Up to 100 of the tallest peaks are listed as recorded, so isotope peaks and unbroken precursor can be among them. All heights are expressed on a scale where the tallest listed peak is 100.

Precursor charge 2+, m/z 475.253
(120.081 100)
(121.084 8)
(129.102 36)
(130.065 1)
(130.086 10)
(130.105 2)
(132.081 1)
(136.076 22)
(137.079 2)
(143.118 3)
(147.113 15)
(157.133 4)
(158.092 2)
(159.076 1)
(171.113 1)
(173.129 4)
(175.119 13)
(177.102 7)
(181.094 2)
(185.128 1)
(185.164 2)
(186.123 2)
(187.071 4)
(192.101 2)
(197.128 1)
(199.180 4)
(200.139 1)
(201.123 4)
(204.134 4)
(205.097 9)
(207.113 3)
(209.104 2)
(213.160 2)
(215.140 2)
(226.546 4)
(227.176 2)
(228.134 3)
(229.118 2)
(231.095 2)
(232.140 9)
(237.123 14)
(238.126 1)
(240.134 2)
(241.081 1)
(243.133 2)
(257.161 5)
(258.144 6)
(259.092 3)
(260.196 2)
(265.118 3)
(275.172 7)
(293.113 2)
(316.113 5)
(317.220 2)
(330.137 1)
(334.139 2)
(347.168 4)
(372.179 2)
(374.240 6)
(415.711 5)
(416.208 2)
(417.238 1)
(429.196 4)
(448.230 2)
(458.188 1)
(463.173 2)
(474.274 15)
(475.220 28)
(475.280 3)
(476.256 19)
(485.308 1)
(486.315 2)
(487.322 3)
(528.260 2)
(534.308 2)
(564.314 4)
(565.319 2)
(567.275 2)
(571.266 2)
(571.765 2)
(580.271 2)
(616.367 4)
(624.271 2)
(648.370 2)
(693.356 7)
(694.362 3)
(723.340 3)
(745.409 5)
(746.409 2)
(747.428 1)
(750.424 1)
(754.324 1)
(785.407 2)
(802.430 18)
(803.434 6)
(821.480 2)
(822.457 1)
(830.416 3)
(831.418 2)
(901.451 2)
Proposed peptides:
- FGEEIVQK, probability 0.99
Elemental formula: C43H68N10O14; Bonds covered: 7 of 7; Species: Fervidobacterium pennivorans; Observed mass: 948.491 Da; Order taken from the database: none
Fragment matches: 120.08 -> Imm-F, 121.08 -> Imm-F isotope, 129.10 -> y1-H2O, 130.09 -> y1-NH3, 130.11 -> y1-H2O isotope, 147.11 -> y1, 159.08 -> int(GE-CO), 177.10 -> a2, 185.16 -> int(IV-CO), 187.07 -> int(GE), 200.14 -> int(VQ-CO), 205.10 -> b2, 213.16 -> int(IV), 215.14 -> int(EI-CO), 228.13 -> int(VQ), 231.10 -> int(EE-CO), 241.08 -> int(EE-H2O), 243.13 -> int(EI), 257.16 -> y2-H2O, 258.14 -> y2-NH3, 259.09 -> int(EE), 275.17 -> y2, 316.11 -> int(GEE), 334.14 -> b3, 372.18 -> int(EEI), 374.24 -> y3, 429.20 -> int(GEEI), 487.32 -> y4, 616.37 -> y5, 745.41 -> y6, 746.41 -> y6 isotope, 785.41 -> y7-NH3, 802.43 -> y7, 803.43 -> y7 isotope

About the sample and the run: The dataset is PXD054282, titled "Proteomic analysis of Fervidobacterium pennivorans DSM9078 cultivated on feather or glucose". Organism: Fervidobacterium pennivorans DSM 9078. Experimental condition: strain: DSM 9078; genome: CP003260. The proteins underwent trypsin digestion. Acquisition instrument: Orbitrap Exploris 480.